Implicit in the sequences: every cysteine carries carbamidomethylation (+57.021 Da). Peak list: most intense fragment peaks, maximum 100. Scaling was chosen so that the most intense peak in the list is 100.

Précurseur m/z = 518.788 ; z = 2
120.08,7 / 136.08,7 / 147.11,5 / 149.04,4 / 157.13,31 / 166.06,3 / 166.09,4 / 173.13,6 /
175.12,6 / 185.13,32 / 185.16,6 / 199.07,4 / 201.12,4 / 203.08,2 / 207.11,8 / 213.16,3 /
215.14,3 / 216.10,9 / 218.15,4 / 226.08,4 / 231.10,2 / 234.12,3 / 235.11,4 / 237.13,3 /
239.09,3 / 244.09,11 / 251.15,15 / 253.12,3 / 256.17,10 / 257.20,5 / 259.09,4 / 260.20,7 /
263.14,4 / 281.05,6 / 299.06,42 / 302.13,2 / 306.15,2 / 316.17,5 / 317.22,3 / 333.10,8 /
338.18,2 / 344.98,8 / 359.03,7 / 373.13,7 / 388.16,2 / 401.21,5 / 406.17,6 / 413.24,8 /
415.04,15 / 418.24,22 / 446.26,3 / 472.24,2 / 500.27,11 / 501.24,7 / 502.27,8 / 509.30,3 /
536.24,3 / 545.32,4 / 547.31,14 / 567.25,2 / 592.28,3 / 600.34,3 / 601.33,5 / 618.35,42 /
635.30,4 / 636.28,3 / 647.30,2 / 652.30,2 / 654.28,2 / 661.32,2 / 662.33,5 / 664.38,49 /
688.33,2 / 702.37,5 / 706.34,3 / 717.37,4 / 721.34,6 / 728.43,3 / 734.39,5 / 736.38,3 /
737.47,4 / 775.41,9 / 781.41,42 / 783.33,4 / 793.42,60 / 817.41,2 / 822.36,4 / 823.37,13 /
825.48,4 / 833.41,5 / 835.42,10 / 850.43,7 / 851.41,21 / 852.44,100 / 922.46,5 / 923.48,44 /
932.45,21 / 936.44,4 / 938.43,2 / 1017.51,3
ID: LAAYATEVAK (99%)
Modifications: none | Monoisotopic mass: 1035.5601 Da | Backbone bonds with an ion: 9 of 9 | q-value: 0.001 | Measured neutral mass: 1035.561 Da | Residues whose order the peaks leave open: none
Fragment annotation: y1+ = 147.11, y2+ = 218.15, y3+ = 317.22, y4+ = 446.26, y5+ = 547.31, y6+ = 618.35, y7+ = 781.41, y8+ = 852.44, y9+ = 923.48, b2+ = 185.13, b3+ = 256.17, y2-NH3+ = 201.12, y6-H2O+ = 600.34, y8-NH3+ = 835.42, a2+ = 157.13, int. ATE = 302.13, int. AAY = 306.15, immonium Y = 136.08

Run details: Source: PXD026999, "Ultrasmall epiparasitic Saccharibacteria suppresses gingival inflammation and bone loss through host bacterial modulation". The sample was prepared from Schaalia odontolytica. The sample: material: cell wall; medium: brain heart infusion (BHI) broth; time: 24 h growth; extract: mutanolysin-released cell wall proteins. enzyme=trypsin. Instrument: Orbitrap Fusion.